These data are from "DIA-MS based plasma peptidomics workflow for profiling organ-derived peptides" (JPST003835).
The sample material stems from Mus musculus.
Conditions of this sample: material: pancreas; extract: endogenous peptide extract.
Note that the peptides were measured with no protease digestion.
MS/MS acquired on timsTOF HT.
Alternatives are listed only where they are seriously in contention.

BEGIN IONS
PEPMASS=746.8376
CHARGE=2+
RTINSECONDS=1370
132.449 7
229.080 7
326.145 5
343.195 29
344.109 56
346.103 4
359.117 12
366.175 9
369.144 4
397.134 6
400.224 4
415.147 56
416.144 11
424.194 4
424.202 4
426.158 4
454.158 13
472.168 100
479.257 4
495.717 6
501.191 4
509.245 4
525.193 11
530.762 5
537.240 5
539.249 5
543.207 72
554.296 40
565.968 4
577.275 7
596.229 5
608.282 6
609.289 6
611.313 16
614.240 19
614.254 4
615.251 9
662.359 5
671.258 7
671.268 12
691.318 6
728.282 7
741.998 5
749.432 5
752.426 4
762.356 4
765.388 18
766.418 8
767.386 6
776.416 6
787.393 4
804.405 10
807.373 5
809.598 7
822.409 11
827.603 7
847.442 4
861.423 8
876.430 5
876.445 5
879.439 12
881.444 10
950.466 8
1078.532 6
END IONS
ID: [+42.0106]-ADDAGAAGGPGGPGGPGLG
Confidence in the match: very strong
Formula: C61H93N19O25
Theoretical neutral mass: 1491.6590 Da
Matched intensity: 69%
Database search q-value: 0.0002
From protein: Small ribosomal subunit protein uS5 (Rps2, P25444)
Protein positions: 2-20
Precursor neutral mass: 1491.661 Da
Order not shown by the fragments: A1-D2, P10-G11, P13-G14, P16-G19
Matched peaks:
| m/z | ion |
|---|---|
| 229.080 | b2 |
| 343.195 | y4 |
| 344.109 | b3 |
| 359.117 | int. DDAG |
| 366.175 | int. PGGPG |
| 397.134 | b4-H2O |
| 400.224 | y5 |
| 415.147 | b4 |
| 454.158 | b5-H2O |
| 472.168 | b5 |
| 525.193 | b6-H2O |
| 543.207 | b6 |
| 554.296 | y7 |
| 596.229 | b7-H2O |
| 611.313 | y8 |
| 614.240 | b7 |
| 671.268 | b8 |
| 728.282 | b9 |
| 765.388 | y10 |
| 822.409 | y11 |
| 879.439 | y12 |
| 950.466 | y13 |
| 1078.532 | y15 |